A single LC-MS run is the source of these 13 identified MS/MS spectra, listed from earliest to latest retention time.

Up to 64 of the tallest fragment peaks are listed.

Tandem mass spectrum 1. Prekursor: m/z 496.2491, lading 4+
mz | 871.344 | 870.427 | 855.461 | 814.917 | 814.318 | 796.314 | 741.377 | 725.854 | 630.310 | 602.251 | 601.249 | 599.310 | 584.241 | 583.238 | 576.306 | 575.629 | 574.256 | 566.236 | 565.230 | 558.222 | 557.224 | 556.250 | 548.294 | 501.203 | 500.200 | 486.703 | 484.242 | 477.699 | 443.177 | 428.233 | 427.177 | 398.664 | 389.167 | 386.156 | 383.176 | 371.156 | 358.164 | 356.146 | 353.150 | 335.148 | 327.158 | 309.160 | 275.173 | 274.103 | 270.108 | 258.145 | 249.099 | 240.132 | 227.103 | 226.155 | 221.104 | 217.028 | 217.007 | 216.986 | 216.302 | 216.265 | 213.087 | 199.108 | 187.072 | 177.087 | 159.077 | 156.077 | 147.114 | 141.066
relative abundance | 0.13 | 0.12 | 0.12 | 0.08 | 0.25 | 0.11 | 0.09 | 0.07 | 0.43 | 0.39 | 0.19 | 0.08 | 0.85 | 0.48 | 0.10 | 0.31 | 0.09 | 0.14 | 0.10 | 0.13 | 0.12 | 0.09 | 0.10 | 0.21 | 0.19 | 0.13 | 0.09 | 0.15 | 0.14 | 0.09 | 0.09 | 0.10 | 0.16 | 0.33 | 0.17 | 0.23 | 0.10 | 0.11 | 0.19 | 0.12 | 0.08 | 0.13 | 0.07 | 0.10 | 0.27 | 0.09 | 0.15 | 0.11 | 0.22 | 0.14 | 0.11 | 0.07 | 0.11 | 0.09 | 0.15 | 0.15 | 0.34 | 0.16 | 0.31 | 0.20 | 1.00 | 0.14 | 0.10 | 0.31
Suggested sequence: ADAPEEKKEEPKPEEQK
Match confidence: 90%
Identified fragments:
* 147.114 = y(1)
* 159.077 = a(2)
* 187.072 = b(2)
* 258.145 = y(2)-NH3
* 275.173 = y(2)
* 356.146 = internal-PEE
* 428.233 = y(7)++
* 484.242 = y(8)-NH3++
* 575.629 = y(14)+++
* 599.310 = y(15)+++
* 630.310 = y(5)
* 741.377 = y(6)-NH3
* 855.461 = y(7)

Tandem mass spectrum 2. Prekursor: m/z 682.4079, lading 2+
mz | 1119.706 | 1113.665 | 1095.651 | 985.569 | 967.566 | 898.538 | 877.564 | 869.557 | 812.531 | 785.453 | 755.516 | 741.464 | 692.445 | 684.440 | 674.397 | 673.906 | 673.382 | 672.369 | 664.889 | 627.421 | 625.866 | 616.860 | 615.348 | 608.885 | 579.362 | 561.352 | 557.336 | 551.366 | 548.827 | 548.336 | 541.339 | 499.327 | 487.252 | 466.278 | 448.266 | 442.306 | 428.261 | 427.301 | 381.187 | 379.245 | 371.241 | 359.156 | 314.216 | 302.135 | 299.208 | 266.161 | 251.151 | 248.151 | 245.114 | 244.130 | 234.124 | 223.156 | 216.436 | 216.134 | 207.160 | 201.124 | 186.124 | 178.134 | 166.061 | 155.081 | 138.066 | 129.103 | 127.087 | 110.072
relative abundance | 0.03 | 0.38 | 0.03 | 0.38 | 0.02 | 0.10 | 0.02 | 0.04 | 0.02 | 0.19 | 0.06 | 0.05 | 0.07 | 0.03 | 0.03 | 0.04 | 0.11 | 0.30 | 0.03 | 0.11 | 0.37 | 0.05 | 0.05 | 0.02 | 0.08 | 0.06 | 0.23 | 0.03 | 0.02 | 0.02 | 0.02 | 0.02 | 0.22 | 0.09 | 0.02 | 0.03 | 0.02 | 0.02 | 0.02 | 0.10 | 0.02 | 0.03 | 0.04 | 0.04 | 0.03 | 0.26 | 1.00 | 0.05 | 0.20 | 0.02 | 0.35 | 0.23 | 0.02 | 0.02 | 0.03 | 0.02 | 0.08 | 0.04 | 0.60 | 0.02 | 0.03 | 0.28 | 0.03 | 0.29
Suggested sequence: IHKSLIGKKGGPE
Match confidence: 99%
Identified fragments:
* 110.072 = immonium H
* 127.087 = internal-GP-CO
* 155.081 = internal-GP
* 186.124 = internal-GK
* 201.124 = internal-SL
* 216.134 = internal-KS
* 223.156 = a(2)
* 245.114 = y(2)
* 251.151 = b(2)
* 266.161 = internal-HK
* 299.208 = internal-IGK
* 302.135 = y(3)
* 314.216 = internal-GKK
* 359.156 = y(4)
* 371.241 = internal-GKKG
* 379.245 = b(3)
* 427.301 = internal-IGKK
* 442.306 = internal-KSLI
* 448.266 = b(4)-H2O
* 466.278 = b(4)
* 487.252 = y(5)
* 548.336 = y(11)-H2O++
* 548.827 = y(11)-NH3++
* 551.366 = a(5)
* 557.336 = y(11)++
* 561.352 = b(5)-H2O
* 579.362 = b(5)
* 608.885 = b(12)++
* 615.348 = y(6)
* 616.860 = y(12)-H2O++
* 625.866 = y(12)++
* 672.369 = y(7)
* 692.445 = b(6)
* 785.453 = y(8)
* 877.564 = b(8)
* 898.538 = y(9)
* 967.566 = y(10)-H2O
* 985.569 = y(10)
* 1095.651 = y(11)-H2O
* 1113.665 = y(11)
* 1119.706 = b(11)

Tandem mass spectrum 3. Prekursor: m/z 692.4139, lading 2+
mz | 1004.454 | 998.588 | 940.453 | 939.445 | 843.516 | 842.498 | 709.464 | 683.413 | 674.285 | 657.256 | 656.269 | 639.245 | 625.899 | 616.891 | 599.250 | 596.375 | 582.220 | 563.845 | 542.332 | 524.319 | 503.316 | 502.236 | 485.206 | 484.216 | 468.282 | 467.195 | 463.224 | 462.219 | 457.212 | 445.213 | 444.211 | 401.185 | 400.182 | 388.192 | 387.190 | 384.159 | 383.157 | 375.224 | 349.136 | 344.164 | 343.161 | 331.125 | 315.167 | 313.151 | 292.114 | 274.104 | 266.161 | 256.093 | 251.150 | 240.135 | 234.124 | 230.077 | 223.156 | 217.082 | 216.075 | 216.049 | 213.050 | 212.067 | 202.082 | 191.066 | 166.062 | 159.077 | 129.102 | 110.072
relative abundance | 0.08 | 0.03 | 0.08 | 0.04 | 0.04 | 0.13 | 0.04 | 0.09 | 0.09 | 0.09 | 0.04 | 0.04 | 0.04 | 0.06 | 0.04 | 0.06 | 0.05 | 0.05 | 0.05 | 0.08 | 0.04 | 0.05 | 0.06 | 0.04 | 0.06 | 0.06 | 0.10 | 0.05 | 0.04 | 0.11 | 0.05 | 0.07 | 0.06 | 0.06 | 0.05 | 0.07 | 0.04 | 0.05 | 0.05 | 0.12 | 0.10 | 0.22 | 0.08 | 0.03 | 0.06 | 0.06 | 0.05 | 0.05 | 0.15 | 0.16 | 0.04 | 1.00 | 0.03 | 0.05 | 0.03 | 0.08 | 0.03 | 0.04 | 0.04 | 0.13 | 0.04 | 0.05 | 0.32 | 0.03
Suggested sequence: EKKGVPLEKKLD
Match confidence: 90%
Identified fragments:
* 240.135 = b(2)-H2O
* 375.224 = y(3)
* 503.316 = y(4)
* 524.319 = b(5)-H2O
* 542.332 = b(5)
* 563.845 = y(10)++
* 616.891 = b(11)-H2O++
* 625.899 = b(11)++
* 683.413 = precursor-H2O++
* 842.498 = y(7)
* 998.588 = y(9)

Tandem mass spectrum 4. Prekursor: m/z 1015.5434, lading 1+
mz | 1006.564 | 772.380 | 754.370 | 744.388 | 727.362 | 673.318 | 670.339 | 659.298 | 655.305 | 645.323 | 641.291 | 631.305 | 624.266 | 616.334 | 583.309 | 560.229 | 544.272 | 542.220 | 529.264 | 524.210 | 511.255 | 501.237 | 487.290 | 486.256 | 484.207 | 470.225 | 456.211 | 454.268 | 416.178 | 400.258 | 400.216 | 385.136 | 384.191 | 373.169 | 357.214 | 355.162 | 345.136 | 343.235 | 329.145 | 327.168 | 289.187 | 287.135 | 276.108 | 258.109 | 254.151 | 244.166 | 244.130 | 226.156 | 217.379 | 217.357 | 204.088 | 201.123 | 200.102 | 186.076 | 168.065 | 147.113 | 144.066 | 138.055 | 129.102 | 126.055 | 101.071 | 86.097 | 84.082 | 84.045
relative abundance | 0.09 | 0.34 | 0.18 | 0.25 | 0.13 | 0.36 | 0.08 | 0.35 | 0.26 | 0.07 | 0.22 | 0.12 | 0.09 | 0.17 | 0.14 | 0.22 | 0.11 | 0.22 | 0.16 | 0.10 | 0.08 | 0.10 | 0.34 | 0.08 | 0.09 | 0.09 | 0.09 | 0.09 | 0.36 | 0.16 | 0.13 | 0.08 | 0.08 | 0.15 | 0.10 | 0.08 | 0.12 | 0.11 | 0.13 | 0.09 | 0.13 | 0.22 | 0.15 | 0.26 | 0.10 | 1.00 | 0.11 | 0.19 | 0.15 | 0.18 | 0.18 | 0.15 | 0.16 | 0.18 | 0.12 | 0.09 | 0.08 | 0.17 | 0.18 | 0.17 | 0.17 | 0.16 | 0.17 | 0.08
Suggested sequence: ISAQESGVPK
Match confidence: 99%
Identified fragments:
* 84.045 = immonium E-H2O
* 84.082 = immonium K-NH3
* 86.097 = immonium L/I
* 101.071 = immonium Q
* 129.102 = y(1)-H2O
* 147.113 = y(1)
* 201.123 = b(2)
* 226.156 = y(2)-H2O
* 244.130 = internal-SGV
* 244.166 = y(2)
* 254.151 = internal-GVP
* 287.135 = internal-SAQ
* 329.145 = internal-AQE
* 343.235 = y(3)
* 373.169 = internal-ESGV
* 400.216 = b(4)
* 400.258 = y(4)
* 416.178 = internal-SAQE
* 487.290 = y(5)
* 511.255 = b(5)-H2O
* 529.264 = b(5)
* 616.334 = y(6)
* 645.323 = a(7)
* 655.305 = b(7)-H2O
* 673.318 = b(7)
* 727.362 = y(7)-NH3
* 744.388 = y(7)
* 754.370 = b(8)-H2O
* 772.380 = b(8)

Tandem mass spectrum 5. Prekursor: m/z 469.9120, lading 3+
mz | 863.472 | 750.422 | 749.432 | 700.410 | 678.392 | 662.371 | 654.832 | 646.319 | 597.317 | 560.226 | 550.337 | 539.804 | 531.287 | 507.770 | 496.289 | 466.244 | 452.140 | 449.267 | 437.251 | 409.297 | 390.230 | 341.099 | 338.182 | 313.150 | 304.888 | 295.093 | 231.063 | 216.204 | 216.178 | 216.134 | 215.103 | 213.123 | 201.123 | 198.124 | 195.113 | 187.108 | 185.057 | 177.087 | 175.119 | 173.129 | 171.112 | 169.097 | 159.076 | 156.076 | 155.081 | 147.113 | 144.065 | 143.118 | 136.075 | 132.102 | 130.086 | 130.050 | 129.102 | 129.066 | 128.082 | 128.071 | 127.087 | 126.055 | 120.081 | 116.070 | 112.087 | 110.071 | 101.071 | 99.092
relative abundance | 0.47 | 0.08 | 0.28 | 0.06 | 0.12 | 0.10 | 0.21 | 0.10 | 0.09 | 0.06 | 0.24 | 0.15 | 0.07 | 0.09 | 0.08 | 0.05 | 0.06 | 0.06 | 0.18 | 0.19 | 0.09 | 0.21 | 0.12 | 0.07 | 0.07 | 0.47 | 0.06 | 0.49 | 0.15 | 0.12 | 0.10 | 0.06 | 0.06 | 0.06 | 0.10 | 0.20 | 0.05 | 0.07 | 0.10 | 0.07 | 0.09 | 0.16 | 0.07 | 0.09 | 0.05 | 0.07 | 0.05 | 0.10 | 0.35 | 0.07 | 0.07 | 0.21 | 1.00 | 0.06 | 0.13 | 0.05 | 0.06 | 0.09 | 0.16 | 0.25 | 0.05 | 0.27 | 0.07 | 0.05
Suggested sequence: VDDSKNAQIVRY
Match confidence: 99%
Identified fragments:
* 101.071 = immonium Q
* 112.087 = immonium R-NH3
* 136.075 = immonium Y
* 187.108 = a(2)
* 215.103 = b(2)
* 338.182 = y(2)
* 437.251 = y(3)
* 496.289 = y(8)++
* 531.287 = y(9)-NH3++
* 539.804 = y(9)++
* 550.337 = y(4)
* 597.317 = y(10)++
* 646.319 = y(11)-NH3++
* 654.832 = y(11)++
* 678.392 = y(5)
* 749.432 = y(6)
* 863.472 = y(7)

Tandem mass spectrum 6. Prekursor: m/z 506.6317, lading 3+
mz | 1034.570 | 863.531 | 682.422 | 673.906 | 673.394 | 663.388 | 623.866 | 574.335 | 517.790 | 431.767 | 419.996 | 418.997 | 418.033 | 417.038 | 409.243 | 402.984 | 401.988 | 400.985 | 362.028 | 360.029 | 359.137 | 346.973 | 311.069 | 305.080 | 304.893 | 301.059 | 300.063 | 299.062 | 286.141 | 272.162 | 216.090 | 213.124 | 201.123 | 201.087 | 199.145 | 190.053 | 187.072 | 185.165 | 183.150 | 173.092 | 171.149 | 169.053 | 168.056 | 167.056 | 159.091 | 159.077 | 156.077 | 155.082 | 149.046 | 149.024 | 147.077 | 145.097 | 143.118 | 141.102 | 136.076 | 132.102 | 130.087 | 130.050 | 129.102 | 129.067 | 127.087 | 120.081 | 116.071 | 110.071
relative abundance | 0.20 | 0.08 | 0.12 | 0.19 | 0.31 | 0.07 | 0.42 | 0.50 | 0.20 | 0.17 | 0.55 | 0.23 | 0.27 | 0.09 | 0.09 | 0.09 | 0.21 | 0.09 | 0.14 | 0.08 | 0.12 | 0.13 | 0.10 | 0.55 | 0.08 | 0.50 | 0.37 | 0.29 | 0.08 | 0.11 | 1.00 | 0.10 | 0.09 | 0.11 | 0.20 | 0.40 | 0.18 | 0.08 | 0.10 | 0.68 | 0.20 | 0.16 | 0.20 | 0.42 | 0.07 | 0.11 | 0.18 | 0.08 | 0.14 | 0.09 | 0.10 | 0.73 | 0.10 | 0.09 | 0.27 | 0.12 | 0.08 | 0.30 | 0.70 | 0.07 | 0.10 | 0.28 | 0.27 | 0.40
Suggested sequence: TAVVLGDAKKRVNF
Match confidence: 90%
Identified fragments:
* 120.081 = immonium F
* 145.097 = a(2)
* 155.082 = b(2)-H2O
* 173.092 = b(2)
* 272.162 = b(3)
* 286.141 = internal-LGD
* 431.767 = y(7)++
* 517.790 = y(9)++
* 574.335 = y(10)++
* 623.866 = y(11)++
* 663.388 = y(5)
* 673.394 = y(12)++
* 1034.570 = y(9)

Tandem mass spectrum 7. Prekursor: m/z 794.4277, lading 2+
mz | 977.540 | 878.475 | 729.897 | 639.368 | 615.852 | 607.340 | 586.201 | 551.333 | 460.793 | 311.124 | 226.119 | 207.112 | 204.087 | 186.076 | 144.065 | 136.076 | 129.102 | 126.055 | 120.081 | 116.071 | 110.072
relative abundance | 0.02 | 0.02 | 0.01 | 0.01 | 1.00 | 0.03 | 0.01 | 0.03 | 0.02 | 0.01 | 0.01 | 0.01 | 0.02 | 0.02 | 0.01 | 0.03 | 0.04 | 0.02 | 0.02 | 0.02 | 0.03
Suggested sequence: LEDPRVAQIVRYE
Match confidence: 90%
Identified fragments:
* 136.076 = immonium Y
* 311.124 = y(2)
* 607.340 = y(10)-NH3++
* 615.852 = y(10)++
* 639.368 = b(11)++
* 878.475 = y(7)
* 977.540 = y(8)

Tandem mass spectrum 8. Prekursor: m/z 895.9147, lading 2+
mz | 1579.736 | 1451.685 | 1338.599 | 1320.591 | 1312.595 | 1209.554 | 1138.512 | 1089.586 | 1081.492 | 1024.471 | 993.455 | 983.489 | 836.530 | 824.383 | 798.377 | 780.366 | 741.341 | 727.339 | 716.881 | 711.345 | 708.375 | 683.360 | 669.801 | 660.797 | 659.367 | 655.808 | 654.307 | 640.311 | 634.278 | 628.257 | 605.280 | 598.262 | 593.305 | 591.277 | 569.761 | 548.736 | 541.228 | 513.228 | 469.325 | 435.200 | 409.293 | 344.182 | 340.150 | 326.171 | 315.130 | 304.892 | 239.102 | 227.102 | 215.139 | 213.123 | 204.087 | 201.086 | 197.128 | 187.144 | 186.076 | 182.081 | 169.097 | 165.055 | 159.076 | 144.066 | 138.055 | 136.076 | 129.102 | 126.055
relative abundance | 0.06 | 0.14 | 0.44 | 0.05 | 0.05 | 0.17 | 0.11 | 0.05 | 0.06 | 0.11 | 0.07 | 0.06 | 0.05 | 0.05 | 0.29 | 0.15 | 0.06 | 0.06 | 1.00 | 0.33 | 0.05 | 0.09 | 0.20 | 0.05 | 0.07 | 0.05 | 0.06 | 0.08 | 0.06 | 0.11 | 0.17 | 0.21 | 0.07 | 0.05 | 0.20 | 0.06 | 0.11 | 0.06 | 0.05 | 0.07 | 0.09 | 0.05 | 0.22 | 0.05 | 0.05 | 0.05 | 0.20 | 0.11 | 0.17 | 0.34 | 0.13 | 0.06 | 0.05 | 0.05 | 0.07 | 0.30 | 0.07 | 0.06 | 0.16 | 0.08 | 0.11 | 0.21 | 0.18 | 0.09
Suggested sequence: APEHYISPEGGAEITGY
Match confidence: 99%
Identified fragments:
* 136.076 = immonium Y
* 159.076 = internal-TG
* 169.097 = b(2)
* 182.081 = y(1)
* 187.144 = internal-IT-CO
* 197.128 = internal-IT-H2O
* 201.086 = internal-AE
* 215.139 = internal-IT
* 227.102 = internal-PE
* 239.102 = y(2)
* 315.130 = internal-EGGA
* 326.171 = internal-EIT-H2O
* 340.150 = y(3)
* 344.182 = internal-EIT
* 435.200 = b(4)
* 541.228 = internal-PEGGAE
* 569.761 = b(11)++
* 598.262 = b(5)
* 605.280 = b(12)++
* 640.311 = internal-PEHYI
* 660.797 = b(13)-H2O++
* 669.801 = b(13)++
* 711.345 = b(6)
* 727.339 = internal-PEHYIS
* 780.366 = b(7)-H2O
* 798.377 = b(7)
* 993.455 = y(10)
* 1024.471 = b(9)
* 1081.492 = b(10)
* 1138.512 = b(11)
* 1209.554 = b(12)
* 1320.591 = b(13)-H2O
* 1338.599 = b(13)
* 1451.685 = b(14)

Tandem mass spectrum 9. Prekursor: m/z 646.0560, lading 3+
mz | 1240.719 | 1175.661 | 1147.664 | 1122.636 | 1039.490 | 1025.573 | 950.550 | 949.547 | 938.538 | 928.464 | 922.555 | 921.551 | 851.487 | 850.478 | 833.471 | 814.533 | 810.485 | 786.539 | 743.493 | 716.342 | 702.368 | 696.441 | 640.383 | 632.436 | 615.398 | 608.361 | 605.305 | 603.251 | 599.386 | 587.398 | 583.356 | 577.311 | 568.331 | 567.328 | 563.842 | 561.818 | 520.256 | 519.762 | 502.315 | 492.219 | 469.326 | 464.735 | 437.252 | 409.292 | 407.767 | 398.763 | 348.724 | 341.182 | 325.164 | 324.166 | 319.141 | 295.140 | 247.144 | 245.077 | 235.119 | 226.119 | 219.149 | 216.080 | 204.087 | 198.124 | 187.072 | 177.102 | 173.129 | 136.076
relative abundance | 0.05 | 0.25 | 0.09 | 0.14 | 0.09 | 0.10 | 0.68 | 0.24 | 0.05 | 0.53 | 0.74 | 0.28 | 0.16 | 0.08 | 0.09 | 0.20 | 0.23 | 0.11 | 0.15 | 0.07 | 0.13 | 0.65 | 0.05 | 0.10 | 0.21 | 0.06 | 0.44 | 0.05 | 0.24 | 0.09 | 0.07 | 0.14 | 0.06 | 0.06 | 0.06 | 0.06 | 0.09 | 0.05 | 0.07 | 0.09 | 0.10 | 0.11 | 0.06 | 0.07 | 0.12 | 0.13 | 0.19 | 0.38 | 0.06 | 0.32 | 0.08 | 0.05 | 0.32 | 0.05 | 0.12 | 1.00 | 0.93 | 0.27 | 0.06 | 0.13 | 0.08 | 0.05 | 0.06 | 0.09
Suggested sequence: RVVFIKAPSQNPPITRL
Match confidence: 99%
Identified fragments:
* 348.724 = y(6)++
* 398.763 = b(7)-H2O++
* 407.767 = b(7)++
* 502.315 = b(4)
* 561.818 = y(10)++
* 563.842 = b(10)++
* 599.386 = y(5)
* 615.398 = b(5)
* 640.383 = precursor-NH3+++
* 696.441 = y(6)
* 743.493 = b(6)
* 786.539 = a(7)
* 810.485 = y(7)
* 814.533 = b(7)
* 938.538 = y(8)
* 1025.573 = y(9)
* 1122.636 = y(10)
* 1175.661 = y(11)-H2O
* 1240.719 = b(11)

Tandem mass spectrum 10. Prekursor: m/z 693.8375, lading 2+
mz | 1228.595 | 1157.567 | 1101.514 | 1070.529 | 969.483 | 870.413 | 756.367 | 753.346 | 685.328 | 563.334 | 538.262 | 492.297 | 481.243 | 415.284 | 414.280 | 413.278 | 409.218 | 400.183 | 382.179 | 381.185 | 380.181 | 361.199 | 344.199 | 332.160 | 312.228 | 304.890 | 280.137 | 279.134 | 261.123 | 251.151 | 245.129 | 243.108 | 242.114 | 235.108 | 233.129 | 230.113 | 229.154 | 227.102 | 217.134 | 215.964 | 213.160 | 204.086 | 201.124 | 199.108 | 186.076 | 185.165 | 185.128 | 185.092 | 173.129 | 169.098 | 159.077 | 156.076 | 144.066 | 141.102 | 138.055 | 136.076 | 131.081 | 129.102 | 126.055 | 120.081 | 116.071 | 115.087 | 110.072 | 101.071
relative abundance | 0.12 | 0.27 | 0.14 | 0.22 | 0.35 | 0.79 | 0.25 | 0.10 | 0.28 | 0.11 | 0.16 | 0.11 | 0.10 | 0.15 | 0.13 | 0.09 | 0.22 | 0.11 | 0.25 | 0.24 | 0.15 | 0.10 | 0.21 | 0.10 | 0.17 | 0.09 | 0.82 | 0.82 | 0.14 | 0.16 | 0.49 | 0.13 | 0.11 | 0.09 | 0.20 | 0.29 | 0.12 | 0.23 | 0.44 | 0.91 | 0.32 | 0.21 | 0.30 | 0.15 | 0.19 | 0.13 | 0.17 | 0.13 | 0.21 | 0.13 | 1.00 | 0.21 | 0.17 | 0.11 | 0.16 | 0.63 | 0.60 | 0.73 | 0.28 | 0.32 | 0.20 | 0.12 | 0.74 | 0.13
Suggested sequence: SAASTVNAFERYA
Match confidence: 99%
Identified fragments:
* 120.081 = immonium F
* 131.081 = a(2)
* 136.076 = immonium Y
* 159.077 = b(2)
* 230.113 = b(3)
* 235.108 = y(2)-H2O
* 400.183 = b(5)-H2O
* 409.218 = y(3)
* 538.262 = y(4)
* 685.328 = y(5)
* 756.367 = y(6)
* 870.413 = y(7)
* 969.483 = y(8)
* 1070.529 = y(9)
* 1157.567 = y(10)
* 1228.595 = y(11)

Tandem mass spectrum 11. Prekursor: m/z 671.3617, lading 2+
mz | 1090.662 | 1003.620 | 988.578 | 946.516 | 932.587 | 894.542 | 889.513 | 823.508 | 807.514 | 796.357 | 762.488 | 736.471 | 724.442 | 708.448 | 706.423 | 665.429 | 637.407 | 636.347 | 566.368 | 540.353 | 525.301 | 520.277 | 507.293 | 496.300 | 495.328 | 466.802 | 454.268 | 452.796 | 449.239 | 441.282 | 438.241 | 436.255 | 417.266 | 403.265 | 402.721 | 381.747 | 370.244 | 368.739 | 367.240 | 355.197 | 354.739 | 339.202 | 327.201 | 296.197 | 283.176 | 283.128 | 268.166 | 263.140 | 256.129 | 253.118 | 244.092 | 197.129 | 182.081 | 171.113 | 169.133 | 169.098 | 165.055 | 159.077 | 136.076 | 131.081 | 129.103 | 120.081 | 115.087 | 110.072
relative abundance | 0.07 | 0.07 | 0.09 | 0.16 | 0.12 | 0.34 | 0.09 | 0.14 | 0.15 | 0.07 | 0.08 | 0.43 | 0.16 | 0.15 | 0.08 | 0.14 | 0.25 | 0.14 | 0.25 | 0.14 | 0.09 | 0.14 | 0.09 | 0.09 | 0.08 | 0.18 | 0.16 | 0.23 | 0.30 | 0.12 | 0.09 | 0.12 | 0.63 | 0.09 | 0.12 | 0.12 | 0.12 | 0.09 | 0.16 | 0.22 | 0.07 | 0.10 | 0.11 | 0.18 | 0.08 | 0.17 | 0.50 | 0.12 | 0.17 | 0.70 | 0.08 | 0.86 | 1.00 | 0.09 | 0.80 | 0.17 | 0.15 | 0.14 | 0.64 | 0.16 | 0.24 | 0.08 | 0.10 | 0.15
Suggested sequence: HTGAVVAPAAAITY
Match confidence: 90%
Identified fragments:
* 110.072 = immonium H
* 136.076 = immonium Y
* 182.081 = y(1)
* 268.166 = internal-VAP
* 283.128 = y(2)
* 327.201 = internal-GAVV
* 339.202 = internal-VAPA
* 402.721 = b(9)++
* 438.241 = b(10)++
* 449.239 = y(4)-H2O
* 520.277 = y(5)-H2O
* 525.301 = internal-PAAAIT
* 636.347 = b(7)
* 946.516 = b(11)

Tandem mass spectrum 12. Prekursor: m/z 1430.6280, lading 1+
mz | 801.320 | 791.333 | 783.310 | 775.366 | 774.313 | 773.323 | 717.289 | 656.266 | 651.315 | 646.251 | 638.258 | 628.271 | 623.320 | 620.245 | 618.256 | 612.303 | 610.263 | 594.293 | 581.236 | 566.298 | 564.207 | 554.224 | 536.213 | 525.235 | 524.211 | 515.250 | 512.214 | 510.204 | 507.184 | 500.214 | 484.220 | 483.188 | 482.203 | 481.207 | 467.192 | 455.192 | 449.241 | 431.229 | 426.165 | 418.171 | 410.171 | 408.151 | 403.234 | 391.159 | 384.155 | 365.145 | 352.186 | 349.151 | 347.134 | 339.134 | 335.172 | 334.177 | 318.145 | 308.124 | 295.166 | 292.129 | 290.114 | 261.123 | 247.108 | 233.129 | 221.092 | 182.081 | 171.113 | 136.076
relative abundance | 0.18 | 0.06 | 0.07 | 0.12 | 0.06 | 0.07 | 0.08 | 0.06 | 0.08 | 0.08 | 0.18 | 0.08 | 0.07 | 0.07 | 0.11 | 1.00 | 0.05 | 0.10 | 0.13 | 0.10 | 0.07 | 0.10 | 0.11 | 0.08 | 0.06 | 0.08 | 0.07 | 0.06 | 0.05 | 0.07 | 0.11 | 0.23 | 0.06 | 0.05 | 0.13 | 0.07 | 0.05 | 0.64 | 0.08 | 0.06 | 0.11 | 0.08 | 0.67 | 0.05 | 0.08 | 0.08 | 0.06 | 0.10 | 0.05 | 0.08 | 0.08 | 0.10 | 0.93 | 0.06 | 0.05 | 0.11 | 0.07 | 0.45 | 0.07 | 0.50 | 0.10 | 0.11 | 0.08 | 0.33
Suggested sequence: GSYGYAGYPYGLY
Match confidence: 99%
Identified fragments:
* 136.076 = immonium Y
* 182.081 = y(1)
* 292.129 = internal-GYA
* 295.166 = y(2)
* 308.124 = b(3)
* 318.145 = internal-GYP
* 334.177 = y(3)-H2O
* 349.151 = internal-GYAG
* 352.186 = y(3)
* 365.145 = b(4)
* 384.155 = internal-YGY
* 431.229 = internal-PYGL
* 455.192 = internal-YGYA
* 481.207 = internal-GYPY
* 515.250 = y(4)
* 581.236 = b(6)-H2O
* 612.303 = y(5)
* 628.271 = a(7)
* 638.258 = b(7)-H2O
* 656.266 = b(7)
* 775.366 = y(6)
* 801.320 = b(8)-H2O

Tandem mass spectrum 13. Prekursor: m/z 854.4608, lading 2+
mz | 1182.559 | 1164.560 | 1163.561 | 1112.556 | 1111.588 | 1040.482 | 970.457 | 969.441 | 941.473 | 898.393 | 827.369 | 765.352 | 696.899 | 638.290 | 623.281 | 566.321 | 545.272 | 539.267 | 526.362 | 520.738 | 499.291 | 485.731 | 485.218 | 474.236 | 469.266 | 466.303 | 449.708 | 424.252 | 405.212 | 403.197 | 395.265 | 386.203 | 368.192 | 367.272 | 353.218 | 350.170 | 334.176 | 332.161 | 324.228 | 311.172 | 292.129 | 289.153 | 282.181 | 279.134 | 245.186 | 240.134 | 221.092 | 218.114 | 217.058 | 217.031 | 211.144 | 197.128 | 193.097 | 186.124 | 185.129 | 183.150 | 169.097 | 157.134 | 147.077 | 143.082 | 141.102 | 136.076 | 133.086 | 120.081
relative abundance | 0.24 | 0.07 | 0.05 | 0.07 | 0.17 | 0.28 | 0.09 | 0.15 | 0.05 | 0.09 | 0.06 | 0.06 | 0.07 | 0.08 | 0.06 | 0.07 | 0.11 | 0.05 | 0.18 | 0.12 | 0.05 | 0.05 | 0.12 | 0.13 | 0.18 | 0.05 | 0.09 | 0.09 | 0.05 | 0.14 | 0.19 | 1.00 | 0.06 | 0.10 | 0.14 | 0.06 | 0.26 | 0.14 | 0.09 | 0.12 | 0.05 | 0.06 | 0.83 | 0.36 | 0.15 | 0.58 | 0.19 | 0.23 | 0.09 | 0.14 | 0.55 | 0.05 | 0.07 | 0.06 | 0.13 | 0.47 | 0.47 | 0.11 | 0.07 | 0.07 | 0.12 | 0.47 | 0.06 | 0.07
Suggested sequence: AAPAYAGYGFAAAPLALL
Match confidence: 99%
Identified fragments:
* 120.081 = immonium F
* 136.076 = immonium Y
* 143.082 = b(2)
* 240.134 = b(3)
* 245.186 = y(2)
* 282.181 = internal-APL
* 292.129 = internal-YAG
* 311.172 = b(4)
* 332.161 = internal-PAY
* 353.218 = internal-AAPL
* 395.265 = internal-PLAL
* 403.197 = internal-APAY
* 474.236 = b(5)
* 526.362 = y(5)
* 545.272 = b(6)
* 623.281 = internal-PAYAGY
* 765.352 = b(8)
* 969.441 = b(10)
* 1040.482 = b(11)
* 1164.560 = b(13)-H2O
* 1182.559 = b(13)

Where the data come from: This sample is of Hermetia illucens origin. Sample details: material: whole larvae; time: fifth-instar larvae, 24 h after challenge; treatment: untreated control; extract: 8 M urea lysate, ultrafiltration filtrate (peptides). Which protease was used? None; the peptides were measured undigested. The fragmentation method was HCD, and the measurements were made on Q Exactive HF-X.